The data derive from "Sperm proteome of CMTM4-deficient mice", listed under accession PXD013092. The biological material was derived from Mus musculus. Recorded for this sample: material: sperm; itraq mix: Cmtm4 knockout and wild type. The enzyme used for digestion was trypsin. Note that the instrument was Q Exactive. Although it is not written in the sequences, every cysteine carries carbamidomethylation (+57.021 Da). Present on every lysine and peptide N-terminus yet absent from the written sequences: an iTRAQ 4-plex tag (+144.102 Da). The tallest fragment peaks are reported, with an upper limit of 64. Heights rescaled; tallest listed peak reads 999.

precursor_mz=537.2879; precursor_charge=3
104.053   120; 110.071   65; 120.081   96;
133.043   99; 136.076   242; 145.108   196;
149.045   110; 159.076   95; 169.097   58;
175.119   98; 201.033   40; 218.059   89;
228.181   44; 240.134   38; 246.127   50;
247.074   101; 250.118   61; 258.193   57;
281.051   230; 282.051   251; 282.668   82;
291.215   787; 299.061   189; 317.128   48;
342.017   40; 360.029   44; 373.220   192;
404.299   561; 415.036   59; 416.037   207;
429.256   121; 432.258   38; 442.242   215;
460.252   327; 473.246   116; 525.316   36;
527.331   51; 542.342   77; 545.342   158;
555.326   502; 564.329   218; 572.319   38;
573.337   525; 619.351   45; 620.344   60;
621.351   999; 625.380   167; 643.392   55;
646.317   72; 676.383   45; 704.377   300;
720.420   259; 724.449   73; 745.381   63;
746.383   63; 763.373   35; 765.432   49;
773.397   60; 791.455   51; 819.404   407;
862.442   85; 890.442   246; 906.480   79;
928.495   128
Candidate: IDSLMN[Deamidated]AVGCLK
Probability correct: 0.99
Mass error: -2.5 ppm
Explained intensity: 67%
Bonds covered: 11 of 11
Stretches of unproven order: none
Fragment ions: y4 621.351, y1 291.215, y2 404.299, b4 573.337, b4-H2O 555.326, b6 819.404, b3 460.252, b5 704.377, y5 720.420, b7 890.442, y3 564.329, b3-H2O 442.242, cleaved tag 145.108, b2 373.220, a4 545.342, imm. M 104.053, int(MN[Deamidated]) 247.074, imm. C(cam) 133.043, int(GC) 218.059, a7 862.442, y3^2+ 282.668, y7 906.480, b1 258.193, y6 791.455, int(VGC) 317.128, a5 676.383, a3 432.258